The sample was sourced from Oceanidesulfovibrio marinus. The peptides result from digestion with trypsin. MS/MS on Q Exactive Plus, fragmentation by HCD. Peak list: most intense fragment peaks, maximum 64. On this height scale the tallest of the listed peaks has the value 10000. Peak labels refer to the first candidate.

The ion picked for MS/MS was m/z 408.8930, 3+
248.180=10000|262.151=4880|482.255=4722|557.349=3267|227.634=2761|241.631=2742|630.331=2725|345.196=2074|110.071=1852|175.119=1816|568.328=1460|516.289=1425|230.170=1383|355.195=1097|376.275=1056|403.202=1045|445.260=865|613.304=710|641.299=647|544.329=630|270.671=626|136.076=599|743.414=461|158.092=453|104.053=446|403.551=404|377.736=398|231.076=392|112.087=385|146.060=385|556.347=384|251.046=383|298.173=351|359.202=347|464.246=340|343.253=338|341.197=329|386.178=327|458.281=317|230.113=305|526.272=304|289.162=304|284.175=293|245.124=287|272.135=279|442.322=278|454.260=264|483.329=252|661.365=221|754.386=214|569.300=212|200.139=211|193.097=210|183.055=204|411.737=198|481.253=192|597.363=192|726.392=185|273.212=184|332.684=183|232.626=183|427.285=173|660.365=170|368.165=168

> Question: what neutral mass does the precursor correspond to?
1223.657 Da, from (m/z − 1.00728) × 3.

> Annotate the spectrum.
[(482.255, "b2"), (241.631, "b2++"), (630.331, "y5"), (345.196, "b1"), (110.071, "immonium H"), (175.119, "y1"), (516.289, "y4"), (230.170, "whole tag"), (355.195, "b4++"), (403.202, "y3"), (613.304, "y5-NH3"), (743.414, "y6"), (158.092, "y1-NH3"), (112.087, "immonium R-NH3"), (298.173, "b3++"), (464.246, "b2-H2O"), (386.178, "y3-NH3"), (289.162, "y2"), (272.135, "y2-NH3"), (454.260, "a2"), (411.737, "b5++"), (726.392, "y6-NH3"), (232.626, "b2-H2O++")]

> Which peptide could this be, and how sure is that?
(+229.16)-N(+0.98)HLNLNNR [99%]

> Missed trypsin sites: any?
There are none.

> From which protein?
UDP-N-acetylmuramoyl-tripeptide--D-alanyl-D-alanine ligase (murF, A0ABX6NGI0), residues 139 to 146.